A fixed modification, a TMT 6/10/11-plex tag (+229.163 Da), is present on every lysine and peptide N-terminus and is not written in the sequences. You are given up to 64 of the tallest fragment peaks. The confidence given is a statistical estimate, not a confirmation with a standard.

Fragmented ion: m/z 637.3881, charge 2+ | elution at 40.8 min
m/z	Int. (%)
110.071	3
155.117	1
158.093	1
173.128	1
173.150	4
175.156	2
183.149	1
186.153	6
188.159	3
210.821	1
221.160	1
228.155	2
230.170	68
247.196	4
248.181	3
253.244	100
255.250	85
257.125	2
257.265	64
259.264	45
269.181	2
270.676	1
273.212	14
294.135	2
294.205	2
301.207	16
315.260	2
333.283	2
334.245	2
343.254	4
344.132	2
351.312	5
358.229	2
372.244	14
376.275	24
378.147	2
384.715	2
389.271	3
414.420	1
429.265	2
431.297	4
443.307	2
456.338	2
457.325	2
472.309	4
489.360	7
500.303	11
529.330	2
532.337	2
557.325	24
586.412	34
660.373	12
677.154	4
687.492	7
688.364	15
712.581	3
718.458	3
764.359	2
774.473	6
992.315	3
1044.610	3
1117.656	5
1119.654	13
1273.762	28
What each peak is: 230.170 intact tag, 586.412 y3, 1273.762 precursor, 557.325 b4, 376.275 y1, 301.207 b1, 688.364 b5, 273.212 a1, 372.244 b2, 660.373 a5, 500.303 b3, 489.360 y2, 774.473 y5, 472.309 a3, 529.330 a4, 257.125 internal AQG
Peptide matches: {"AAQGMPLK": "99%"}
Modifications: only the fixed ones | Formula: C51[13C]8H102N12[15N]2O14S | Monoisotopic mass: 1272.7630 Da | Matched intensity: 40% | Precursor neutral mass: 1272.762 Da

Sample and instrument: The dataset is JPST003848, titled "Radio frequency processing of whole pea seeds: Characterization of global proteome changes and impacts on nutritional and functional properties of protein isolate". The specimen is from Lathyrus oleraceus subsp. oleraceus. Sample conditions: material: seed protein isolate. Protease used: trypsin. The instrument used was Q Exactive.